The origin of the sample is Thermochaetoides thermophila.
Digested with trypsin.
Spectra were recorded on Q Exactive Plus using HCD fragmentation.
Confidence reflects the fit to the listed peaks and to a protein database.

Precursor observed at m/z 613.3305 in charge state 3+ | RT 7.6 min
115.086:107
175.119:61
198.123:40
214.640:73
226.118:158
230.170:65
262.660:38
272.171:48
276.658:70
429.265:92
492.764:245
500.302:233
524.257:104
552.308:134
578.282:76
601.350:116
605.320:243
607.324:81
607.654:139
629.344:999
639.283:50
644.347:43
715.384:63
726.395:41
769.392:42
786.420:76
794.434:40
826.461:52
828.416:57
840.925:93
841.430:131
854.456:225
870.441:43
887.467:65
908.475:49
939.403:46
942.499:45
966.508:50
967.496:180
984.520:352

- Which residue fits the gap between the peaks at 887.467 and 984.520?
  That is a gap of 97.053, so it matches proline (P) (residue mass 97.053).

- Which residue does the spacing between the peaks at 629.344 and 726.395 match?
  Difference 97.051, in line with proline (P) (residue mass 97.053).

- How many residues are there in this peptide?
  16 amino acid residues.

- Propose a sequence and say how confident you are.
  {"(+229.16)-GAAAEPQPTAASERPR": "confident"}

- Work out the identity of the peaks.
  175.119: y1, 198.123: int PQ-CO, 214.640: y3(2+), 226.118: int PQ, 230.170: intact tag, 272.171: y2, 429.265: b3, 492.764: y9(2+), 500.302: b4, 601.350: a5, 605.320: y11(2+), 607.324: prec-H2O(3+), 607.654: prec-NH3(3+), 629.344: b5, 644.347: y5, 715.384: y6, 726.395: b6, 769.392: y7-NH3, 786.420: y7, 826.461: a7, 854.456: b7, 870.441: y8-NH3, 887.467: y8, 966.508: y9-H2O, 967.496: y9-NH3, 984.520: y9